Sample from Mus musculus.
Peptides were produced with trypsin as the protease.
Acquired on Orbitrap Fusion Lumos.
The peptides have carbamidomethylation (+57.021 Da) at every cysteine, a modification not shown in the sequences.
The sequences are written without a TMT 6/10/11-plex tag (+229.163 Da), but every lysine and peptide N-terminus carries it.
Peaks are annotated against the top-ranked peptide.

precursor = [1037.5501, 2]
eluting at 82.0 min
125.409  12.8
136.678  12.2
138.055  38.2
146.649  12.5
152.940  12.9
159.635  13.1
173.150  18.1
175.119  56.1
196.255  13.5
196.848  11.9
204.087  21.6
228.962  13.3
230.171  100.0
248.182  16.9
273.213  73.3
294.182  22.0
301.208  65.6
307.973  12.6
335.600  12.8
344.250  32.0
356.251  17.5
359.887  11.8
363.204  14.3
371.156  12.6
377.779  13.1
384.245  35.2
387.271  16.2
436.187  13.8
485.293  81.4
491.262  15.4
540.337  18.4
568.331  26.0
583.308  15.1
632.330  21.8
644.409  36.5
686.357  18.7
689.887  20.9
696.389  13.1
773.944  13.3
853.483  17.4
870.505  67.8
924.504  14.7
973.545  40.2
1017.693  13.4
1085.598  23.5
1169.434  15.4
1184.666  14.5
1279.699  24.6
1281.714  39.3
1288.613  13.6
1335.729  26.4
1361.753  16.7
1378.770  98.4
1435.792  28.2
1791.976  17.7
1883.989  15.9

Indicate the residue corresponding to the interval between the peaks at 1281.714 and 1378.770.
Gap of 97.056 observed, consistent with residue mass 97.053 for proline (P).

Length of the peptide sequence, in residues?
Residues: 17.

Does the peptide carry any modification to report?
Yes, it carries oxidation on M2 and oxidation on M4.

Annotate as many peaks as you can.
175.119: y1; 387.271: y3; 644.409: y6; 870.505: y8; 1085.598: y10; 1184.666: y11; 1281.714: y12; 1378.770: y13; 689.887: y13++; 301.208: b1; 853.483: y8-NH3; 1361.753: y13-NH3; 384.245: b2-CH4SO; 485.293: b3-CH4SO; 632.330: b4-CH4SO; 273.213: a1; 294.182: int(PPV); 371.156: int(PEGS); 583.308: int(PEGSIV); 230.171: whole tag

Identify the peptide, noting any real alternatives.
1. AM(ox)TM(ox)PPVSQPEGSIVLR, 0.99

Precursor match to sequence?
Calc. m/z 1037.5473, error +2.7 ppm.

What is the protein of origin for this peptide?
Spectrin beta chain (Sptbn2, Q68FG2), residues 2352 to 2368.

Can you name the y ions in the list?
y1, y3, y6, y8, y10, y11, y12 and y13.

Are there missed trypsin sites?
No missed cleavages.